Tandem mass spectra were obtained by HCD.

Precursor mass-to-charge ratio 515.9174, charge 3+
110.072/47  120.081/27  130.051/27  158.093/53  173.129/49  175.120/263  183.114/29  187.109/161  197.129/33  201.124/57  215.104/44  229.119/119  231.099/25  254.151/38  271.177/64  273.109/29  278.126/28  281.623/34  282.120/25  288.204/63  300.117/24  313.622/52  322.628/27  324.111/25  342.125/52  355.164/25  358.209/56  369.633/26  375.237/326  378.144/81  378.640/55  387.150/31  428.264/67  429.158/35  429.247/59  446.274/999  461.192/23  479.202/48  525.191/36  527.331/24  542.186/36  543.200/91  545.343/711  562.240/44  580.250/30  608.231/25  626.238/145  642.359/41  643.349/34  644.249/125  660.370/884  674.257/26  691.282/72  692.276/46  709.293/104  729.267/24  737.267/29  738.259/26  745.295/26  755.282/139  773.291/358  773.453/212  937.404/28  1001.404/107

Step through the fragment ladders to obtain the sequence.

The 3+ precursor at m/z 515.9174 corresponds to a neutral mass of 1544.730 Da.

The y ions, taken from the C-terminus, build up from water plus a proton (19.018):
y1 175.120: +156.102 = R
y2 288.204: +113.084 = L/I
y3 375.237: +87.033 = S
y4 446.274: +71.037 = A
y5 545.343: +99.069 = V
y6 660.370: +115.027 = D
y7 773.453: +113.083 = L/I
What remains between the final y ion and the whole peptide (MH+)? 772.28 = a gap (residues unknown)

b series | from N-terminus | start H+ (1.007):
b 342.125: +341.118 = a gap (residues unknown)
b 429.158: +87.033 = S
b 543.200: +114.042 = N
b 644.249: +101.049 = T
b 773.291: +129.042 = E
b 1001.404: +228.113 = a gap that fits D + L/I, or E + V, or M + P (order open)

Combined: {341.118}SNTELDVASLR. These steps give only the mass of each gap. Read L as L or I.

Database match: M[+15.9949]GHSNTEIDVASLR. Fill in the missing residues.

M[+15.9949]GH weighs 341.116, for the gap of 341.118.
Calculated mass 1544.725 Da; observed 1544.730 Da.

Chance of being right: 99%
Peak labels: 110.072 [immonium H], 158.093 [y1-NH3], 173.129 [SL-CO internal], 175.120 [y1], 183.114 [SL-H2O internal], 187.109 [DV-CO internal], 201.124 [SL internal], 215.104 [DV internal], 229.119 [ID internal], 231.099 [TE internal], 271.177 [y2-NH3], 278.126 [b3-CH4SO], 282.120 [GHS internal], 288.204 [y2], 313.622 [b6-H2O++], 322.628 [b6++], 324.111 [b3-H2O], 342.125 [b3], 358.209 [y3-NH3], 375.237 [y3], 378.144 [b7-H2O++], 378.640 [b7-NH3++], 387.150 [b7++], 428.264 [y4-H2O], 429.158 [b4], 429.247 [y4-NH3], 446.274 [y4], 479.202 [b5-CH4SO], 525.191 [b5-H2O], 527.331 [y5-H2O], 543.200 [b5], 545.343 [y5], 580.250 [b6-CH4SO], 626.238 [b6-H2O], 642.359 [y6-H2O], 643.349 [y6-NH3], 644.249 [b6], 660.370 [y6], 709.293 [b7-CH4SO], 745.295 [a7], 755.282 [b7-H2O], 773.291 [b7], 773.453 [y7], 937.404 [b9-CH4SO], 1001.404 [b9]